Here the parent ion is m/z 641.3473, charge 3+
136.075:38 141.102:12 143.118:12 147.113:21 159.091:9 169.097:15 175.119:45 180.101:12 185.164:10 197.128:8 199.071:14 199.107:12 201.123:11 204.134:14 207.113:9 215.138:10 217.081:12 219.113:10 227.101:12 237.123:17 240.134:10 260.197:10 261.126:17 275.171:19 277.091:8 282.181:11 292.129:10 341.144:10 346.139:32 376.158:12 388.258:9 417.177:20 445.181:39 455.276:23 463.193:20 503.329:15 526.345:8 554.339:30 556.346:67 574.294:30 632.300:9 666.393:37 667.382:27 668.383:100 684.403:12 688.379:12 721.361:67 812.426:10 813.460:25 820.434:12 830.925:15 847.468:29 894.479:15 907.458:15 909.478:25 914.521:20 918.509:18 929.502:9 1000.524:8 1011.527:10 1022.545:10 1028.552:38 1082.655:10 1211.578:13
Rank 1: RQAVVNPENTFYSIKR, 99%
Monoisotopic mass: 1921.0170 Da
Matched intensity: 32%
Bond coverage: 8 of 15
Order taken from the database: R1-V4, P7-E8, N9-T10, S13-K15
Fragment matches: b6 = 668.383; y1 = 175.119; imm(Y) = 136.075; y8 = 1028.552; y5 = 666.393; b5 = 554.339; y6 = 813.460; b4 = 455.276; b8 = 894.479; y4 = 503.329; int NPE = 341.144; y8-NH3 = 1011.527; a5 = 526.345

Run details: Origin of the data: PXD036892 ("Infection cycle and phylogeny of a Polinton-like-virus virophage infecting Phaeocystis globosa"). Conditions of this sample: method: Q Exactive HF. Proteolysis was carried out with trypsin. Fragmented using HCD.